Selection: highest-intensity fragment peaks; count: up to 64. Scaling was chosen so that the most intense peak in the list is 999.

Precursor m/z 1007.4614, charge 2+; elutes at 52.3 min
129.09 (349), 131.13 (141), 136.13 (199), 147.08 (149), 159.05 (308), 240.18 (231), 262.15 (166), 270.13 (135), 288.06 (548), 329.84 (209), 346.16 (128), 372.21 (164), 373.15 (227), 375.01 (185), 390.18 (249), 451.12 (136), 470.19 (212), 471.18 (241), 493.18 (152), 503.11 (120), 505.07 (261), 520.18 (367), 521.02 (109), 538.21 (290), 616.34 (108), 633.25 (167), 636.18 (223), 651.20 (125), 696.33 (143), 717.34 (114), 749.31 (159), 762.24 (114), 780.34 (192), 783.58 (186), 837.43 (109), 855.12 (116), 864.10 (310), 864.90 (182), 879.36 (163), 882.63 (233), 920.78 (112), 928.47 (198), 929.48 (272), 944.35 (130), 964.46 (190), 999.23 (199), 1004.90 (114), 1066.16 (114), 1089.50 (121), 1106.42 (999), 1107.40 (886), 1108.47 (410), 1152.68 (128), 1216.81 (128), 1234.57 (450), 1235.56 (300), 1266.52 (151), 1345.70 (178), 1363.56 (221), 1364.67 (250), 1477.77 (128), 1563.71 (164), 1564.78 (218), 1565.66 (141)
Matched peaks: 147.08 y1 +K, 262.15 y2 +D, 390.18 y3 +Q, 636.18 y5 +MD, 749.31 y6 +I, 1106.42 y9 +PME, 1234.57 y10 +K, 1363.56 y11 +E, 1563.71 y13 +SI, 864.10 y14^2+ +Y, 928.47 y15^2+ +E, 159.05 b2 +SA, 288.06 b3 +E, 451.12 b4 +Y, 538.21 b5 +S, 651.20 b6 +I, 780.34 b7 +E, 129.09 y1-H2O, 372.21 y3-H2O, 373.15 y3-NH3, 270.13 b3-H2O, 520.18 b5-H2O, 633.25 b6-H2O, 762.24 b7-H2O, 131.13 a2, 505.07 y4 or y8^2+, 136.13 Y immonium, 521.02 b5-H2O iso1, 1107.40 y9 iso1, 1235.56 y10 iso1
Shortlist:
- SAEYSIEKPMEIMDQDK, 99%
Theoretical neutral mass: 2012.9071 Da
Explained intensity: 59%
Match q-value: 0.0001
Observed mass: 2012.908 Da

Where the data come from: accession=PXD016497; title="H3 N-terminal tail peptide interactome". Sampled organism(s): Xenopus laevis. Conditions of this sample: material: egg extract; extract: biotinylated H3.3 N-terminal tail peptide pull-down, streptavidin beads. For digestion, trypsin was used. The instrument was Orbitrap Fusion, and the fragmentation method was HCD. The fragment scans are low resolution (about ±0.5 m/z).